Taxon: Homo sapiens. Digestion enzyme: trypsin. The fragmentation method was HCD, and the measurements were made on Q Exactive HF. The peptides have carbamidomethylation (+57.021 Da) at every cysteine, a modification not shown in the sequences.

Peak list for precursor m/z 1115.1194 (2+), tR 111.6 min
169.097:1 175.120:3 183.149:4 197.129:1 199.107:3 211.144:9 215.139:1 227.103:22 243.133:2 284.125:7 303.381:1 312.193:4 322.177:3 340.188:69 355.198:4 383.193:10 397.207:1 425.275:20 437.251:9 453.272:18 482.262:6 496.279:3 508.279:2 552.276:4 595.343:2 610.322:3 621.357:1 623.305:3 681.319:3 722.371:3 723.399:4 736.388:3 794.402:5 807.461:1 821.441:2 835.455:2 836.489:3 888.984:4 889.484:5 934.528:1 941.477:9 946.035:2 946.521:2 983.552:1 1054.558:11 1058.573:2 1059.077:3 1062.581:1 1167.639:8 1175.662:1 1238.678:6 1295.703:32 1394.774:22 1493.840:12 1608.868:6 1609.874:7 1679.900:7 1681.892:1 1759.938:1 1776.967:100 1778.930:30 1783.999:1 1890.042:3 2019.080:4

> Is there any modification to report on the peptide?
No, none to report.

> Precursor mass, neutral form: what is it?
The neutral mass is 2228.224 Da, from (m/z − 1.00728) × 2.

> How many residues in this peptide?
Length: 20 residues.

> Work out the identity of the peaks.
1776.967: y(16); 340.188: b(3); 1295.703: y(11); 227.103: internal PE; 1394.774: y(12); 425.275: a(4); 453.272: b(4); 1493.840: y(13); 1054.558: y(8); 383.193: internal PADV; 941.477: y(7); 211.144: b(2); 437.251: y(3); 1167.639: y(9); 1679.900: y(15); 284.125: internal PAD; 1609.874: y(14) isotope; 1238.678: y(10); 482.262: internal PADVV; 1608.868: y(14); 794.402: y(6); 889.484: y(16)(2+) isotope; 312.193: a(3); 183.149: a(2); 552.276: y(4); 2019.080: y(18); 888.984: y(16)(2+); 175.120: y(1); 681.319: y(5); 1059.077: y(19)(2+) isotope; 736.388: b(7); 199.107: internal PE-CO; 1890.042: y(17); 322.177: b(3)-H2O; 623.305: internal PEIPAD; 508.279: internal PEIPA; 835.455: b(8); 1058.573: y(19)(2+); 243.133: internal EI; 1175.662: b(12); 169.097: internal PA; 397.207: internal IPAD; 621.357: b(6); 1062.581: b(11); 215.139: internal EI-CO; 1759.938: y(16)-NH3; 807.461: a(8); 934.528: b(9)

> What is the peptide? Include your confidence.
IPEIPADVVGALLFLEDYVR [near certain]

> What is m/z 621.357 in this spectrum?
m/z 621.357 is due to b(6), that is, the first 6 residues (IPEIPA), charge 1+.

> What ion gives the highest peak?
The ion y(16) accounts for m/z 1776.967: the last 16 residues (PADVVGALLFLEDYVR), charge 1+.

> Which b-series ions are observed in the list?
b2, b3, b4, b6, b7, b8, b9, b11 and b12.

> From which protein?
WASH complex subunit 5 (WASHC5, Q12768), residues 1115 to 1134.